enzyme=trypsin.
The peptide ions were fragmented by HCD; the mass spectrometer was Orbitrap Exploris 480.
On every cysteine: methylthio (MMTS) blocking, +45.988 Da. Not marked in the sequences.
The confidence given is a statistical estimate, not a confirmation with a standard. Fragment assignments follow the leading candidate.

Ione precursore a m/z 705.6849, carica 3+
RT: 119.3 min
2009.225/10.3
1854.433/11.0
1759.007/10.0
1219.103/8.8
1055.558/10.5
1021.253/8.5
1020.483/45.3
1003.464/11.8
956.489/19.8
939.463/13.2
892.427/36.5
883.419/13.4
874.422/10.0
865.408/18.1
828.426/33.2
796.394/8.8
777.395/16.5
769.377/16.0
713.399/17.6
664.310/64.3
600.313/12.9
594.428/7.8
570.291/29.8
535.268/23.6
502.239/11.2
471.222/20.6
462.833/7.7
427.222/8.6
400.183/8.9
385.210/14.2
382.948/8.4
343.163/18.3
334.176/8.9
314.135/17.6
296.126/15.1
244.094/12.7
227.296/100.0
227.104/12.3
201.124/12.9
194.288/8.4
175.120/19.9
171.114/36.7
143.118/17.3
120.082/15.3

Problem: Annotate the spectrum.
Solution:
175.120: y1 +R
535.268: y4 +NM[Oxidation]V
664.310: y5 +E
777.395: y6 +I
892.427: y7 +D
1020.483: y8 +Q
171.114: b2 +VA
385.210: b4 +VD
570.291: b6 +GQ
796.394: b8 +PE
883.419: b9 +S
600.313: y5-CH4SO
713.399: y6-CH4SO
828.426: y7-CH4SO
956.489: y8-CH4SO
1003.464: y8-NH3
1055.558: y9-CH4SO
865.408: b9-H2O
143.118: a2
201.124: internal SI
227.104: internal PE
244.094: internal QD
296.126: internal PES-H2O
314.135: internal PES
343.163: internal VQD
400.183: internal VDGQ
427.222: internal PESI

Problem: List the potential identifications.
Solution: VAVDGQPESIVQDIENM[Oxidation]VR
Match probability: 99%

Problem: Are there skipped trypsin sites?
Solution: Missed sites: 0.

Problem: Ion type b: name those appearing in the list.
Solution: b2, b4, b6, b8 and b9.

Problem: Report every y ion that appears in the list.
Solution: y1, y4, y5, y6, y7 and y8.